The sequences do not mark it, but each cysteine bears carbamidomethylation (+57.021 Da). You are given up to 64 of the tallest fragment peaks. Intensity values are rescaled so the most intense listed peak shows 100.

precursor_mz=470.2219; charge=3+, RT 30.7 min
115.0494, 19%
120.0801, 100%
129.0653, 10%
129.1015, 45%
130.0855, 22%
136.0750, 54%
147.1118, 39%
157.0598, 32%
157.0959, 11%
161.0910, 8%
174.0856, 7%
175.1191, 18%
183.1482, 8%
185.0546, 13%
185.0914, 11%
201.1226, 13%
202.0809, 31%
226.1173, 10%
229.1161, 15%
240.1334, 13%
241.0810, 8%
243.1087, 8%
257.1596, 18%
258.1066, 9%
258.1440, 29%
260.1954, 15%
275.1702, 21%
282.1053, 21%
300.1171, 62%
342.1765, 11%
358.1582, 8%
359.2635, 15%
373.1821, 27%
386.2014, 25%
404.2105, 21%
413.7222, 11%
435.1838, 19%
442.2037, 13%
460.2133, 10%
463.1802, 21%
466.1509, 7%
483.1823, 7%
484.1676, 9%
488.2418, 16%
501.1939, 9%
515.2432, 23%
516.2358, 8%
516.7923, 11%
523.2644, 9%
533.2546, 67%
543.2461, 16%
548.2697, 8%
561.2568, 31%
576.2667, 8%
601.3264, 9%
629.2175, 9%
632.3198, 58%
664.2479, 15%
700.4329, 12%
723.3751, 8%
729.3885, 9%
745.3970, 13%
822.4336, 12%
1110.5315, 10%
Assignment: SNPSDYLVEEQK
Assignment confidence: near certain, 99%
Mods: none
Formula: C60H93N15O24
Share of listed intensity explained: 58%
What each peak is: 147.1118 y1 | 275.1702 y2 | 404.2105 y3 | 533.2546 y4 | 632.3198 y5 | 745.3970 y6 | 1110.5315 y9 | 202.0809 b2 | 501.1939 b5 | 664.2479 b6 | 129.1015 y1-H2O | 130.0855 y1-NH3 | 257.1596 y2-H2O | 258.1440 y2-NH3 | 386.2014 y3-H2O | 515.2432 y4-H2O | 516.2358 y4-NH3 | 185.0546 b2-NH3 | 282.1053 b3-NH3 | 483.1823 b5-H2O | 484.1676 b5-NH3 | 174.0856 a2 | 157.0959 PS-CO internal | 185.0914 PS internal | 201.1226 VE-CO internal | 229.1161 VE internal | 258.1066 EQ internal | 300.1171 PSD internal | 358.1582 VEE internal | 463.1802 PSDY internal | 576.2667 PSDYL internal | 136.0750 imm Y

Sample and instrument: Cleaved with trypsin. Fragmentation: HCD; instrument: Orbitrap Exploris 480.